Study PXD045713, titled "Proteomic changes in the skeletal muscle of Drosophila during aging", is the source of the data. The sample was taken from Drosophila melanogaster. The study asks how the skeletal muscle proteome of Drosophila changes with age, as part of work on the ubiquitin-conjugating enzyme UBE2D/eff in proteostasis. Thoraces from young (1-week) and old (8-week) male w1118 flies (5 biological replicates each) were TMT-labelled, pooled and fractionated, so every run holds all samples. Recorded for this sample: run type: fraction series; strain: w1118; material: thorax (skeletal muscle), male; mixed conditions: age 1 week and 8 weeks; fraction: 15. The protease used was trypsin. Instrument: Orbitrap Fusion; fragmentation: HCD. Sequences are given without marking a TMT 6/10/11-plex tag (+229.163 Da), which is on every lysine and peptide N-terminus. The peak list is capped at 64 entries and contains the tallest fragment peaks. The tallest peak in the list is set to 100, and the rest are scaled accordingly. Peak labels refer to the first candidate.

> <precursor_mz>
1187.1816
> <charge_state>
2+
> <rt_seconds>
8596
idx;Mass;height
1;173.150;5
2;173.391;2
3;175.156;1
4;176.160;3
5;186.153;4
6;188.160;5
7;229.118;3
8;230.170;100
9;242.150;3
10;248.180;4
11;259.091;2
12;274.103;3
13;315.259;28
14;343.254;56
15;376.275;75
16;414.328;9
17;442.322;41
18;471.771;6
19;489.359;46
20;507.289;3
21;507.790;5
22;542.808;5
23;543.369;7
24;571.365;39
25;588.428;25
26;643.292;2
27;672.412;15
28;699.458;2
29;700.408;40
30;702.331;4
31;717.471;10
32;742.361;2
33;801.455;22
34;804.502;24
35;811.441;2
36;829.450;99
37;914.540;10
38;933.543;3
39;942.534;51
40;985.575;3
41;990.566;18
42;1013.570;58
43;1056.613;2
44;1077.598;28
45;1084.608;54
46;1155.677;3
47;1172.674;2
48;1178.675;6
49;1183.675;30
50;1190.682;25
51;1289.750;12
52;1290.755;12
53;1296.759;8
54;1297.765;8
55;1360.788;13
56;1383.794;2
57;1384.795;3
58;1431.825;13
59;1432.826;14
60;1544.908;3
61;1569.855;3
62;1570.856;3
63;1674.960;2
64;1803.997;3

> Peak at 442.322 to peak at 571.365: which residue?
The match is glutamate (E): gap 129.043, residue mass 129.043.

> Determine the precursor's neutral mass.
Neutral mass = 2 × (m/z − 1.00728) = 2372.349 Da.

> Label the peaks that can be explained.
376.275: y1+ | 489.359: y2+ | 588.428: y3+ | 717.471: y4+ | 804.502: y5+ | 933.543: y6+ | 990.566: y7+ | 1077.598: y8+ | 1190.682: y9+ | 1289.750: y10+ | 1360.788: y11+ | 1431.825: y12+ | 1544.908: y13+ | 343.254: b1+ | 442.322: b2+ | 571.365: b3+ | 700.408: b4+ | 829.450: b5+ | 942.534: b6+ | 1013.570: b7+ | 1084.608: b8+ | 1183.675: b9+ | 1296.759: b10+ | 1383.794: b11+ | 1569.855: b13+ | 699.458: y4-H2O+ | 1172.674: y9-H2O+ | 811.441: b5-H2O+ | 315.259: a1+ | 414.328: a2+ | 543.369: a3+ | 672.412: a4+ | 801.455: a5+ | 914.540: a6+ | 985.575: a7+ | 1056.613: a8+ | 1155.677: a9+ | 1178.675: p-NH3++ | 229.118: internal VE | 242.150: internal AAV | 259.091: internal EE | 274.103: internal SGE | 230.170: intact tag | 1290.755: y10+ isotope | 1297.765: b10+ isotope | 1432.826: y12+ isotope | 1570.856: b13+ isotope

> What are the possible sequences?
  LVEEEIAAVLSGESEVLK	secure

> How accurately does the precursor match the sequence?
Calc. m/z 1187.1801, error +1.3 ppm.

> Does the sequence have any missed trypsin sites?
No.

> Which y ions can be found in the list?
y1, y2, y3, y4, y5, y6, y7, y8, y9, y10, y11, y12 and y13.

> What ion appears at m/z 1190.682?
At m/z 1190.682: y9+, corresponding to the last 9 residues (LSGESEVLK), charge 1+.